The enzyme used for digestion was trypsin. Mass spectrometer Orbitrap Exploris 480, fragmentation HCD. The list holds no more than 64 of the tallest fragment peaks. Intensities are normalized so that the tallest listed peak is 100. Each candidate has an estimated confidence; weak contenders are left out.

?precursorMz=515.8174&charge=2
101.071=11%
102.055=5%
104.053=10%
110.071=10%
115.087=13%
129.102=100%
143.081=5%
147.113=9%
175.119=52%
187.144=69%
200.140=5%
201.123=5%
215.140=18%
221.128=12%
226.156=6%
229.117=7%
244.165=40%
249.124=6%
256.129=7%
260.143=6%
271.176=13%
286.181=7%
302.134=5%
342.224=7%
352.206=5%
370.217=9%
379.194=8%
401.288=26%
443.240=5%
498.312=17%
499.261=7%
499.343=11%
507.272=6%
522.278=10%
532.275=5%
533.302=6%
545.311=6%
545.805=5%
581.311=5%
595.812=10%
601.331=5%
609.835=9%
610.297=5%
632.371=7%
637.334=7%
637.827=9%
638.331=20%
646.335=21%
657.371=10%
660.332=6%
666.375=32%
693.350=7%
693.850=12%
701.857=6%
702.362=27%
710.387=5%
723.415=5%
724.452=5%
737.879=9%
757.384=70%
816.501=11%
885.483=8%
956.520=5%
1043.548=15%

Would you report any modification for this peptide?
No, none.

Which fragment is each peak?
129.102 is y1-H2O, 147.113 is y1, 187.144 is a2, 215.140 is b2, 286.181 is b3, 342.224 is b7^2, 533.302 is y5, 632.371 is y6, 816.501 is y8

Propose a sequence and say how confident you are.
TLALVGKNSK (99%)

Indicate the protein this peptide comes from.
Uncharacterized protein (Amuc_0174, B2ULX4), residues 145 to 154.

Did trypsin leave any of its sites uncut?
The peptide has 1, after K7.

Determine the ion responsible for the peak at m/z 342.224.
m/z 342.224 represents b7^2, namely the first 7 residues (TLALVGK), charge 2+.

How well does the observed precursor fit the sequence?
Theoretical m/z = 515.8164, thus error = +1.9 ppm.